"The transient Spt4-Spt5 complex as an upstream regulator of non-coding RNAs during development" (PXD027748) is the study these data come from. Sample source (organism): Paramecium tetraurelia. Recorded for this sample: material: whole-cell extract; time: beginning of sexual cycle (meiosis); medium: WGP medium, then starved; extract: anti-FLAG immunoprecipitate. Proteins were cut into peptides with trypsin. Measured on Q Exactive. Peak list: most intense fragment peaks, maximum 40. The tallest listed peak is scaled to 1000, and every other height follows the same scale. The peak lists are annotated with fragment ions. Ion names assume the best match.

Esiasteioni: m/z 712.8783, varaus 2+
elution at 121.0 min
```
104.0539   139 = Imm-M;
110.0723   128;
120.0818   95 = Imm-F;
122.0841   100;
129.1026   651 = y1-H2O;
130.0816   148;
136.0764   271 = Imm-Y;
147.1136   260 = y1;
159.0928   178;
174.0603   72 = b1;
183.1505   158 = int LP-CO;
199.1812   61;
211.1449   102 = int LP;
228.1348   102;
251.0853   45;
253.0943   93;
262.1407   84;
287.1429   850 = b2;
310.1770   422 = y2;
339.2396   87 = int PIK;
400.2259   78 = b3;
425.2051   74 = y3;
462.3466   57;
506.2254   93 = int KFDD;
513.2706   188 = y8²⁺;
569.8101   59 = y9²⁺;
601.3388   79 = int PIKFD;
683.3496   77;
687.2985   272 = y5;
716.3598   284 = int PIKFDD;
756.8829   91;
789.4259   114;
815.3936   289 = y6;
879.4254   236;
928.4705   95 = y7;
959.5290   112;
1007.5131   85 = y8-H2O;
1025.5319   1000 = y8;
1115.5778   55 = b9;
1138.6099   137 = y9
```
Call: [+42.0106]-MILPIKFDDYK, very strong
Mods: acetylation on the N-terminus
Molecular formula: C68H105N13O18S
Monoisotopic mass: 1423.7421 Da
Precursor error: -0.1 ppm
Share of listed intensity explained: 78%
Protein: Trichohyalin-plectin-homology domain-containing protein (GSPATT00033162001, A0BXP2)
Location: 1-11
Organism: Paramecium tetraurelia
Measured neutral mass: 1423.742 Da
Order taken from the database: F7-D8